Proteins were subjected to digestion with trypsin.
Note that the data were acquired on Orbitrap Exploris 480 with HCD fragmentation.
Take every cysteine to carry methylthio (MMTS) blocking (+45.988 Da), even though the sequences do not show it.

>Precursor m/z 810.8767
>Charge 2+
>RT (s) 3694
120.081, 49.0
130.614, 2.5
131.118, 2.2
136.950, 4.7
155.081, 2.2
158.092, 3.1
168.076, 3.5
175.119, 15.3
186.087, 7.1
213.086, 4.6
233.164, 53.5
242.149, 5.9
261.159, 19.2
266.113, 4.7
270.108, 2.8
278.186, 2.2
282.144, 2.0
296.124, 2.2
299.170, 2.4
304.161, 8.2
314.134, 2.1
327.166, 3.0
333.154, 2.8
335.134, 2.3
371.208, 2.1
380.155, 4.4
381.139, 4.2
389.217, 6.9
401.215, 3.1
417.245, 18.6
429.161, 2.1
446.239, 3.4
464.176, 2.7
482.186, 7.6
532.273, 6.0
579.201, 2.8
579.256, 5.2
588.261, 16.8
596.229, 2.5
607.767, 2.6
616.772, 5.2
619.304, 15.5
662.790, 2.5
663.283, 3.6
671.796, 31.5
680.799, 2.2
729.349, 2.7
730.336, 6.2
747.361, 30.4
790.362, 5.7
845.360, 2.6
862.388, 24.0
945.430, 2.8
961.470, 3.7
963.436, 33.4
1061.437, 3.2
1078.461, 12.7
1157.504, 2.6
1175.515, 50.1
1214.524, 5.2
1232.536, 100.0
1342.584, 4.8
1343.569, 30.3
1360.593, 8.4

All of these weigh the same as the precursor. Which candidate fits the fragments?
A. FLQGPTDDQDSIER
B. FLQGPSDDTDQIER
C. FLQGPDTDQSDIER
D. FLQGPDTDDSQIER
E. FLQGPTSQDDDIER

Which one? C, FLQGPDTDQSDIER.

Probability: 99%
Matched peaks: F immonium 120.081 | internal GP 155.081 | y(1)-NH3 158.092 | y(1) 175.119 | internal QG 186.087 | internal PD 213.086 | a(2) 233.164 | internal LQ 242.149 | b(2) 261.159 | internal GPD 270.108 | internal PDT-H2O 296.124 | internal LQG 299.170 | y(2) 304.161 | internal PDT 314.134 | b(3)-H2O 371.208 | b(3) 389.217 | y(3) 417.245 | internal PDTD 429.161 | b(4) 446.239 | y(4) 532.273 | y(10)-H2O(2+) 579.256 | y(10)(2+) 588.261 | y(11)-H2O(2+) 607.767 | y(11)(2+) 616.772 | y(5) 619.304 | y(12)-H2O(2+) 671.796 | y(12)(2+) 680.799 | y(6)-H2O 729.349 | y(6)-NH3 730.336 | y(6) 747.361 | y(7)-NH3 845.360 | y(7) 862.388 | y(8)-H2O 945.430 | y(8) 963.436 | y(9)-NH3 1061.437 | y(9) 1078.461 | y(10)-H2O 1157.504 | y(10) 1175.515 | y(11)-H2O 1214.524 | y(11) 1232.536 | y(12)-H2O 1342.584 | y(12)-NH3 1343.569 | y(12) 1360.593